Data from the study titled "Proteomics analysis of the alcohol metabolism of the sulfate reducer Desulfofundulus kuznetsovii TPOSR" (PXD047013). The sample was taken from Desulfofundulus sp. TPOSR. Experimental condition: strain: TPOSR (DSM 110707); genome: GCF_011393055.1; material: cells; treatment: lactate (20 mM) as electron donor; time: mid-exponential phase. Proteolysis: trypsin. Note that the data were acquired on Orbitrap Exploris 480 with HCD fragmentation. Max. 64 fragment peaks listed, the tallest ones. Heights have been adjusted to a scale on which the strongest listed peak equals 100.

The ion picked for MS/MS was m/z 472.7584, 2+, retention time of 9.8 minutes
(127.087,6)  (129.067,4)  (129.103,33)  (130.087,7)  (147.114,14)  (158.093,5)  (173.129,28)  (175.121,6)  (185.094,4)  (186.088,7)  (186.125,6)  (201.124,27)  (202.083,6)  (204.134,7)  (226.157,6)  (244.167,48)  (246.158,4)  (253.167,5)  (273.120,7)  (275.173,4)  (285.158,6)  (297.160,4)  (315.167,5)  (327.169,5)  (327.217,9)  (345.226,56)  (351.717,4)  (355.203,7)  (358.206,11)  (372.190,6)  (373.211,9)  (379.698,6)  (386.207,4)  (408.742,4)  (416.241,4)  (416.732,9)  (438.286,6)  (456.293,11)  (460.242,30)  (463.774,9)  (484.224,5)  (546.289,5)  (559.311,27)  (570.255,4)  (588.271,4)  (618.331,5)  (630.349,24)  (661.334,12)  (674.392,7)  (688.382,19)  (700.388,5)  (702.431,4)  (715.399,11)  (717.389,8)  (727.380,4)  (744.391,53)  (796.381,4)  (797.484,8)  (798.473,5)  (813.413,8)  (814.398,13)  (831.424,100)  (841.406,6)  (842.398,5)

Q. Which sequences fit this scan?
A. ISNAVSEPK, probability 99%

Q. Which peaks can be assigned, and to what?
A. 129.103 y1-H2O+; 130.087 y1-NH3+; 147.114 y1+; 158.093 int NA-CO; 173.129 a2+; 186.088 int NA; 201.124 b2+; 202.083 int SN; 226.157 y2-H2O+; 244.167 y2+; 273.120 int SNA; 285.158 int NAV; 297.160 b3-H2O+; 315.167 b3+; 355.203 y3-H2O+; 372.190 int SNAV; 373.211 y3+; 386.207 b4+; 460.242 y4+; 559.311 y5+; 630.349 y6+; 744.391 y7+; 813.413 y8-H2O+; 814.398 y8-NH3+; 831.424 y8+

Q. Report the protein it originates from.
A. Dissimilatory sulfite reductase beta subunit (SAMN02745219_00873, A0A1M6DA33, Desulfofundulus thermosubterraneus), residues 289 to 297.

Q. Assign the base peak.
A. m/z 831.424 is labelled y8+, which refers to the last 8 residues (SNAVSEPK), charge 1+.

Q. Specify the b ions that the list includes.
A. b2, b3 and b4.